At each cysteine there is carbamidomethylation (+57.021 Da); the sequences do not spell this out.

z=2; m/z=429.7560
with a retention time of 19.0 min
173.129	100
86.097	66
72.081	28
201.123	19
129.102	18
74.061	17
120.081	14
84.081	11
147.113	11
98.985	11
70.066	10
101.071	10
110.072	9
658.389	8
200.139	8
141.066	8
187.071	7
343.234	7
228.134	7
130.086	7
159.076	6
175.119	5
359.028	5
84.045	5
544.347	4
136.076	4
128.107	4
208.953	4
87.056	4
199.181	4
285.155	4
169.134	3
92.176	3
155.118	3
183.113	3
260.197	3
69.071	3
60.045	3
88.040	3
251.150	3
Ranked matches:
#1 TVNIGNLK	99%
Mods: none | Theoretical neutral mass: 857.4971 Da | Precursor error: +0.4 ppm | Explained intensity: 70% | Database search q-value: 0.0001 | Protein's organism: Aliivibrio salmonicida | Neutral mass: 857.497 Da | Stretches of unproven order: T1-V2, I4-N6
Assignments:
mz,ion
173.13,a_2
86.10,immonium L/I
72.08,immonium V
201.12,b_2
129.10,y_1-18
74.06,a_1
84.08,immonium K-17
147.11,y_1
658.39,y_6
200.14,internal NI-28
228.13,internal NI
130.09,y_1-17
544.35,y_5
87.06,immonium N
285.16,internal NIG
183.11,b_2-18
260.20,y_2

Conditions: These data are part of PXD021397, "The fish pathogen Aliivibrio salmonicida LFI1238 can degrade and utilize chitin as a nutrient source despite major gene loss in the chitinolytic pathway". Source organism: Aliivibrio salmonicida LFI1238. Conditions of this sample: strain: LFI1238; medium: minimal medium with 1% beta-chitin as sole carbon source; time: mid-exponential phase. Digest: trypsin. Spectra were acquired by HCD fragmentation; the instrument was Q Exactive.